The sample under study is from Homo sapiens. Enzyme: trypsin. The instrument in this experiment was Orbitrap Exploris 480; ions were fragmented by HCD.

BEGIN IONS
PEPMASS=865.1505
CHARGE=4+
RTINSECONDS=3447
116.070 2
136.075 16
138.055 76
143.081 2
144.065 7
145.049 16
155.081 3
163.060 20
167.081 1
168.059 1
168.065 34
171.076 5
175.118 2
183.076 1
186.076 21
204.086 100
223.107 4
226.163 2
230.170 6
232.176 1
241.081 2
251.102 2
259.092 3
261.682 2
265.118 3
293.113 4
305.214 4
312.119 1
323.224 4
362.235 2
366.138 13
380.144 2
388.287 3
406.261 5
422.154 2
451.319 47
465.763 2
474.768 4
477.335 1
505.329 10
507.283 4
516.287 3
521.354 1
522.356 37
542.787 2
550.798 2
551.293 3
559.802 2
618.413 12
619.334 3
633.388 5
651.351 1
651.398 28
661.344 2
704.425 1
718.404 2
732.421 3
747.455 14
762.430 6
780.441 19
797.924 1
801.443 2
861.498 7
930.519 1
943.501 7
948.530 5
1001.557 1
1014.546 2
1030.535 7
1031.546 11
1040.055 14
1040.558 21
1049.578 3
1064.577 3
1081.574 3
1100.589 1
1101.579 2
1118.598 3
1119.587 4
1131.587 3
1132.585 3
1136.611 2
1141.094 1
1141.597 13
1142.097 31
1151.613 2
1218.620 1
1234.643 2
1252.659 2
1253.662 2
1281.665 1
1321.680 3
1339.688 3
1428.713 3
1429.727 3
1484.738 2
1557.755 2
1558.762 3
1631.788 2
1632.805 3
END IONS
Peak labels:
451.319 → y1
226.163 → y1^2+
522.356 → y2
261.682 → y2^2+
651.398 → y3
780.441 → y4
943.501 → y5
1030.535 → y6
1131.587 → y7
1218.620 → y8
406.261 → b1
505.329 → b2
618.413 → b3
747.455 → b4
861.498 → b5
948.530 → b6
1049.578 → b7
1136.611 → b8
1428.713 → b10
1557.755 → b11
633.388 → y3-H2O
762.430 → y4-H2O
930.519 → b6-H2O
1118.598 → b8-H2O
1119.587 → b8-NH3
1281.665 → b9-H2O
477.335 → a2
138.055 → HexNAc fragment
144.065 → HexNAc fragment
168.065 → HexNAc-2H2O
186.076 → HexNAc-H2O
204.086 → HexNAc
366.138 → HexHexNAc
1040.055 → Y0^2+
1141.597 → Y1^2+
223.107 → SY-CO internal
241.081 → EE-H2O internal
251.102 → SY internal
259.092 → EE internal
265.118 → YE-CO internal
293.113 → YE internal
380.144 → SYE internal
422.154 → YEE internal
136.075 → imm. Y
305.214 → intact tag
1040.558 → Y0^2+ isotope
1132.585 → y7 isotope
1142.097 → Y1^2+ isotope
1429.727 → b10 isotope
1558.762 → b11 isotope
First choice: (tmtpro)-TVLEN(HexNAc2Hex6)STSYEEAK(tmtpro) 0.90
PTMs: a TMTpro tag on the N-terminus, an N-glycan of composition HexNAc2Hex6 on N5 and a TMTpro tag on K13 | Monoisotopic mass: 3456.5786 Da | Share of listed intensity explained: 80% | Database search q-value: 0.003 | Source protein: Acid ceramidase (ASAH1, Q13510) | Residues: 255-267 | Residues the ladder does not order: none